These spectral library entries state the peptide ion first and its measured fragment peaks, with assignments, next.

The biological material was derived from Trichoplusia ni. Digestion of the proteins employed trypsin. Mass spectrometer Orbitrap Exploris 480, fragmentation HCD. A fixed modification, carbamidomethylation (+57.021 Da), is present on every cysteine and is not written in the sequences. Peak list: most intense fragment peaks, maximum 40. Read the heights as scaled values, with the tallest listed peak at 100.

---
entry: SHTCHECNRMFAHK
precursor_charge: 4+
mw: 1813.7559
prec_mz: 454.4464
masses: [120.081, 129.066, 129.102, 130.086, 147.113, 152.082, 156.077, 166.061, 167.092, 179.093, 195.087, 197.103, 208.071, 225.098, 254.607, 289.118, 298.123, 423.682, 423.933, 428.185, 428.434, 432.687, 449.943, 450.192, 524.892, 532.250, 587.765, 596.771, 618.346, 656.795, 665.303, 687.269, 713.781, 716.787, 722.785, 730.783, 766.302, 909.369, 1046.426, 1307.510]
heights: [12, 11, 98, 55, 43, 13, 34, 18, 16, 12, 14, 30, 29, 100, 17, 16, 39, 11, 11, 33, 26, 20, 24, 20, 14, 12, 20, 17, 18, 10, 15, 11, 13, 11, 17, 26, 19, 16, 13, 11]
ion: ["imm. F", null, "y1-H2O", "y1-NH3", "y1", null, null, null, null, null, null, "a2", null, "b2", null, null, null, null, null, null, null, "y13⁴⁺", "precursor-H2O⁴⁺", "precursor-NH3⁴⁺", null, "y8²⁺", "y9-H2O²⁺", "y9²⁺", null, null, "y10²⁺", null, null, null, null, "b11²⁺", "b12²⁺", null, null, null]
Conf.: 99%

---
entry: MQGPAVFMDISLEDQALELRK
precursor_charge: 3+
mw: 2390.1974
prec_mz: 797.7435
masses: [120.081, 127.087, 129.102, 136.076, 147.113, 149.074, 155.082, 169.097, 226.118, 243.079, 260.106, 260.196, 268.164, 297.192, 317.128, 325.187, 337.149, 394.143, 416.298, 436.219, 545.340, 658.424, 661.302, 729.463, 830.933, 857.520, 904.467, 906.887, 907.087, 924.294, 972.550, 1038.049, 1066.559, 1101.589, 1214.676, 1301.705, 1414.786, 1529.819, 1660.856, 1807.926]
heights: [24, 23, 46, 41, 18, 87, 25, 23, 56, 44, 58, 16, 15, 45, 28, 25, 22, 32, 25, 27, 30, 28, 15, 34, 19, 37, 43, 19, 17, 23, 47, 17, 31, 56, 32, 100, 24, 46, 33, 39]
ion: ["imm. F", "GP-CO internal", "y1-H2O", null, "y1", null, "GP internal", "PA internal", "GPA internal", "b2-NH3", "b2", null, "PAV internal", null, "b3", "GPAV internal", null, "FMD internal", "y3", null, "y4", "y5", "PAVFMD internal", "y6", "y14²⁺", "y7", "y15²⁺", null, null, null, "y8", "y18²⁺", "y19²⁺", "y9", "y10", "y11", "y12", "y13", "y14", "y15"]
Conf.: 99%

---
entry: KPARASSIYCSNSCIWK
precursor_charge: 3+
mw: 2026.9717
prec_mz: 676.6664
masses: [129.102, 129.395, 130.086, 133.043, 135.607, 136.076, 141.102, 147.113, 159.092, 171.987, 222.960, 333.193, 349.700, 383.730, 392.245, 406.242, 414.234, 420.094, 487.775, 606.304, 670.990, 683.386, 693.338, 698.397, 730.411, 783.488, 807.382, 811.481, 827.462, 846.447, 894.416, 950.443, 974.548, 1054.445, 1217.510, 2040.512]
heights: [70, 12, 25, 35, 12, 98, 28, 38, 37, 13, 15, 71, 14, 16, 55, 22, 46, 14, 32, 13, 14, 34, 24, 36, 21, 26, 37, 45, 42, 21, 68, 100, 24, 92, 35, 16]
ion: ["y1-H2O", null, "y1-NH3", "imm. C(cam)", null, "imm. Y", null, "y1", "imm. W", null, null, "y2", "b7²⁺", null, null, "b8²⁺", null, null, "b9²⁺", "y4", "precursor-NH3³⁺", null, "y5", "b7", null, "a8", "y6", "b8", null, null, "y7", "y16²⁺", "b9", "y8", "y9", null]
Conf.: 99%

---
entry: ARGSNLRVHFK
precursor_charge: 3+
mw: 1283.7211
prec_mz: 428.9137
masses: [120.081, 129.102, 130.086, 147.113, 185.165, 197.165, 211.119, 276.170, 294.181, 321.858, 378.217, 386.216, 397.736, 413.754, 422.910, 423.241, 427.258, 473.770, 474.284, 482.283, 486.242, 487.767, 488.279, 496.281, 505.285, 529.299, 547.304, 547.813, 555.817, 569.815, 570.314, 578.328, 578.821, 632.391, 644.392, 738.401, 743.461, 809.474, 837.469, 854.498]
heights: [70, 56, 40, 39, 9, 7, 9, 5, 17, 9, 28, 5, 7, 9, 8, 10, 5, 9, 7, 57, 9, 7, 6, 100, 6, 5, 5, 5, 61, 18, 19, 6, 54, 13, 13, 5, 6, 5, 9, 5]
ion: ["imm. F", "y1-H2O", "y1-NH3", "y1", null, null, "b2-NH3", "y2-H2O", "y2", null, "b7²⁺", null, null, null, "precursor-H2O³⁺", "precursor-NH3³⁺", null, null, null, null, "b5", "b9-NH3²⁺", null, "b9²⁺", null, "y9²⁺", null, null, null, "b10²⁺", "b10²⁺ isotope", null, null, null, null, "b7-NH3", null, null, "b8-NH3", "b8"]
Conf.: 99%

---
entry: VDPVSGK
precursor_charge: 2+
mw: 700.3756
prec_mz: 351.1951
masses: [129.102, 130.086, 138.814, 143.118, 147.113, 155.118, 167.082, 169.097, 169.134, 182.692, 185.092, 187.108, 191.085, 195.077, 197.128, 202.981, 204.134, 213.086, 215.102, 244.147, 244.165, 259.126, 264.357, 266.149, 273.156, 284.161, 291.166, 291.186, 294.149, 312.155, 359.191, 370.210, 388.218, 390.235, 469.278, 487.288, 487.330, 505.262, 602.317, 713.011]
heights: [28, 7, 4, 7, 18, 8, 7, 31, 15, 4, 11, 51, 5, 5, 17, 5, 13, 10, 35, 61, 13, 5, 5, 7, 4, 10, 86, 4, 5, 5, 6, 7, 9, 24, 5, 100, 8, 9, 15, 5]
ion: ["y1-H2O", "y1-NH3", null, null, "y1", null, null, null, "PV-CO internal", null, "DP-CO internal", "a2", null, null, "PV internal", null, "y2", "DP internal", "b2", "y5²⁺", null, null, null, null, "y3-H2O", "a3", "y3", null, "b3-H2O", "b3", null, null, null, "y4", "y5-H2O", "y5", null, null, "y6", null]
Conf.: 99%

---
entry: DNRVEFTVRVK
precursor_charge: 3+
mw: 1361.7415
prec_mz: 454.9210
masses: [120.081, 129.102, 130.050, 130.086, 136.076, 147.113, 169.133, 197.128, 219.113, 229.129, 244.165, 274.187, 293.652, 301.703, 357.224, 375.237, 386.178, 402.283, 416.579, 448.918, 449.217, 457.251, 468.218, 474.303, 485.246, 499.262, 501.350, 513.789, 559.291, 567.345, 584.387, 585.372, 586.294, 602.398, 614.288, 615.855, 712.377, 749.468, 761.353, 878.512]
heights: [100, 17, 8, 12, 15, 12, 13, 9, 7, 16, 11, 5, 6, 7, 5, 10, 32, 15, 8, 10, 6, 6, 6, 6, 26, 14, 46, 6, 8, 6, 5, 6, 13, 75, 58, 5, 5, 42, 17, 6]
ion: ["imm. F", "y1-H2O", null, "y1-NH3", null, "y1", null, null, null, null, null, null, null, "y5²⁺", "TVR internal", "y6²⁺", "b3", "y3", "y10³⁺", "precursor-H2O³⁺", null, "a4", "b4-NH3", null, "b4", "NRVE internal", "y4", null, "b9²⁺", "y9²⁺", "y5-H2O", "y5-NH3", "a5", "y5", "b5", "y10-NH3²⁺", null, "y6", "b6", "y7"]
Conf.: 99%